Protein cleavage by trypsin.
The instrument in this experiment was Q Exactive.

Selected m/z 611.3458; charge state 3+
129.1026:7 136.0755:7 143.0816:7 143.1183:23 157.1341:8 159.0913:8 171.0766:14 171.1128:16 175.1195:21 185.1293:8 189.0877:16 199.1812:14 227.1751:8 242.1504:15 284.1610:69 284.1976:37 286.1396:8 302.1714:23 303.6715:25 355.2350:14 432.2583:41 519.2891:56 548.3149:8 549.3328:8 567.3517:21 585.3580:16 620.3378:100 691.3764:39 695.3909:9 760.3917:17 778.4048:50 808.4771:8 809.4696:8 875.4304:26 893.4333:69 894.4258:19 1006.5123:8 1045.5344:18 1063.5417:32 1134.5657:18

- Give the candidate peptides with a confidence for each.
  STLLGLLAGLDSATSGTVR (99%)

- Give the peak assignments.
  y1: 175.1195
y4: 432.2583
y5: 519.2891
y6: 620.3378
y7: 691.3764
y8: 778.4048
y9: 893.4333
y10: 1006.5123
y11: 1063.5417
y12: 1134.5657
b2: 189.0877
b3: 302.1714
b6: 585.3580
y8-H2O: 760.3917
y9-H2O: 875.4304
y11-H2O: 1045.5344
b2-H2O: 171.0766
b3-H2O: 284.1610
b6-H2O: 567.3517
int LG-CO: 143.1183
int LA-CO: 157.1341
int LG: 171.1128
int LA: 185.1293
int LL-CO: 199.1812
int LL: 227.1751
int LAG: 242.1504
int LLG: 284.1976
int GLD: 286.1396
int GLLA: 355.2350